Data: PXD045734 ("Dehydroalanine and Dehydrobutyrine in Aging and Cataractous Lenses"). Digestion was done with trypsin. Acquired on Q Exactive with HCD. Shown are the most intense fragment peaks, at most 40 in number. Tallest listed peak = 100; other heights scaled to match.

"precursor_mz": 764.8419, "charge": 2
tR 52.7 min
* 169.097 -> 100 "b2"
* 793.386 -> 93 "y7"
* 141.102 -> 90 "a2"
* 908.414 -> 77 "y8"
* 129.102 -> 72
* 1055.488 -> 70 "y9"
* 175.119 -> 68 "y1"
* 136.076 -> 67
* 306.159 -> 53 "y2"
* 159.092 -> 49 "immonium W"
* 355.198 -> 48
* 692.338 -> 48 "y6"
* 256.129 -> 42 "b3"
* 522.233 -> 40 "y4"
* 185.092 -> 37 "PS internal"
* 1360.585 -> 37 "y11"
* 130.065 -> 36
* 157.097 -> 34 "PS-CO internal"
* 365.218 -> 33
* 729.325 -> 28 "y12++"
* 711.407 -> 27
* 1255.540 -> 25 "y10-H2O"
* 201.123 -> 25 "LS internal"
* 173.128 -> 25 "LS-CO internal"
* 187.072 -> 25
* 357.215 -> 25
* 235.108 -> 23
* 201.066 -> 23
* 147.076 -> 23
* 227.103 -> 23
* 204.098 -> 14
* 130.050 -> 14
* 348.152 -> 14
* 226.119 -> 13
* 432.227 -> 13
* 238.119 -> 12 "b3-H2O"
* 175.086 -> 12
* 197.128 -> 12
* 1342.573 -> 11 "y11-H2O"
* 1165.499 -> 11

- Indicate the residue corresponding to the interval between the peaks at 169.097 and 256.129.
  Delta = 87.032; match: serine (S) (residue mass 87.032).

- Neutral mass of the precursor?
  The calculation (m/z − 1.00728) × 2 returns 1527.669 Da.

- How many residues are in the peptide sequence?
  13 residues long.

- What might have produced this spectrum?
  APSW(diox)FDTGLSEMR [highly likely]

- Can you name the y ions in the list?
  y1, y2, y4, y6, y7, y8, y9, y11 and y12.